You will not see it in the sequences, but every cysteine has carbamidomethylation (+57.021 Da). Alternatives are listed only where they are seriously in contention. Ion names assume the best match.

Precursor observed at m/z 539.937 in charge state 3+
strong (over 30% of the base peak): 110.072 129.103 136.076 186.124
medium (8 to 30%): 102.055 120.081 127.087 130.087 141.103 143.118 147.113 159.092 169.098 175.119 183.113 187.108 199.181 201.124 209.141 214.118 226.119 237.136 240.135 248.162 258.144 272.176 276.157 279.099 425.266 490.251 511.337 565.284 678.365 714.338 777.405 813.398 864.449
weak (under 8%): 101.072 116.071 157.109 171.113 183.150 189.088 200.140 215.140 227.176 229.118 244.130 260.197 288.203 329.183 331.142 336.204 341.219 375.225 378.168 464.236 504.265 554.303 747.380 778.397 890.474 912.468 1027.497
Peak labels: 175.119 (y1 +R); 288.203 (y2 +I); 425.266 (y3 +H); 554.303 (y4 +E); 714.338 (y5 +C); 813.398 (y6 +V); 912.468 (y7 +V); 1027.497 (y8 +D); 200.140 (b2 +AK); 329.183 (b3 +E); 157.109 (y1-H2O); 183.113 (b2-NH3); 378.168 (VYD internal); 102.055 (E immonium); 110.072 (H immonium); 136.076 (Y immonium)
Best match: AKEVYDVVCEHIR
How sure: 99%
Modifications: only the fixed ones; Intensity explained: 25%; Backbone bonds with an ion: 10 of 12; Residues whose order the peaks leave open: A1-K2, V4-Y5

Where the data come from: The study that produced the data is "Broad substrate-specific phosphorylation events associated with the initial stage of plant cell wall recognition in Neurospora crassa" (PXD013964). The sample was obtained from Neurospora crassa. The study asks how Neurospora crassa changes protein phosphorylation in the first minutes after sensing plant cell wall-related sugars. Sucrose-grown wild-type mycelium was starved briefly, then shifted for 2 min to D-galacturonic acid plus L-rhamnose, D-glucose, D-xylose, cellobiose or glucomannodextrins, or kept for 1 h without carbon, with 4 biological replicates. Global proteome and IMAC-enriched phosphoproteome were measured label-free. Conditions of this sample: strain: FGSC 2489; genotype: wild type; medium: Vogel's salts, pre-grown on 2% sucrose; treatment: D-xylose; dose: 2 mM; time: 2 minute. Protease used: trypsin. Acquired on Q Exactive.